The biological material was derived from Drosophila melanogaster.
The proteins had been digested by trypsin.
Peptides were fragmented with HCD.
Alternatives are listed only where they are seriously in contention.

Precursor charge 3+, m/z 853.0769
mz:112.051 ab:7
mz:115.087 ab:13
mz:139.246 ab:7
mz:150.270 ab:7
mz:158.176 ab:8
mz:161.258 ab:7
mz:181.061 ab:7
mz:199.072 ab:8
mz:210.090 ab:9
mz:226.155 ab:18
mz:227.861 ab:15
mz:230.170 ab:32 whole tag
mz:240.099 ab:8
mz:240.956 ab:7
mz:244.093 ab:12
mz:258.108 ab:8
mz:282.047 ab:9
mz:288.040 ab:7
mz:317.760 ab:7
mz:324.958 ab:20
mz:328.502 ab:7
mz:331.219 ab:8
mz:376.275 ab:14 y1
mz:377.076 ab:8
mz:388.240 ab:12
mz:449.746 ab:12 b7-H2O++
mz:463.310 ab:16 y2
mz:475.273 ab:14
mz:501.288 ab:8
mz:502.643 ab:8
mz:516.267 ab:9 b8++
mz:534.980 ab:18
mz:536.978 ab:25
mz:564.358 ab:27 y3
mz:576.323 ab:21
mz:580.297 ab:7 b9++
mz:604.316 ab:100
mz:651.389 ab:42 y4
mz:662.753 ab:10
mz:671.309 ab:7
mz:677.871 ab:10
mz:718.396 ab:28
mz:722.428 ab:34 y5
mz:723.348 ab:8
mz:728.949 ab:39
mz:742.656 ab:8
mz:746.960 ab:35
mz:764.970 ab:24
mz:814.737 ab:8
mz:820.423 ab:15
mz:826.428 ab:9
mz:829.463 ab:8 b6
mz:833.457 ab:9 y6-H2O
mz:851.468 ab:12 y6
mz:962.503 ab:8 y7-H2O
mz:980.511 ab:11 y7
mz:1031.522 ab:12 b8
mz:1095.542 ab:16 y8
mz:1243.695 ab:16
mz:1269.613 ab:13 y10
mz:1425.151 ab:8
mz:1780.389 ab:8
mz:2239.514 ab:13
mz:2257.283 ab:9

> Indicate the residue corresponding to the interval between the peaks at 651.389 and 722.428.
The spacing of 71.039 matches alanine (A), whose residue mass is 71.037.

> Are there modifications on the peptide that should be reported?
Affirmative: a TMT 6/10/11-plex tag on K6 and a TMT 6/10/11-plex tag on K20.

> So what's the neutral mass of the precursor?
A neutral mass of 2556.209 Da follows from (m/z − 1.00728) × 3.

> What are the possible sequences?
ASSEPK(+229.16)SDQESSDEEASTSK(+229.16)
Match probability: 0.99

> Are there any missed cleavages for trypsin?
The chain stayed uncut after K6, which makes 1.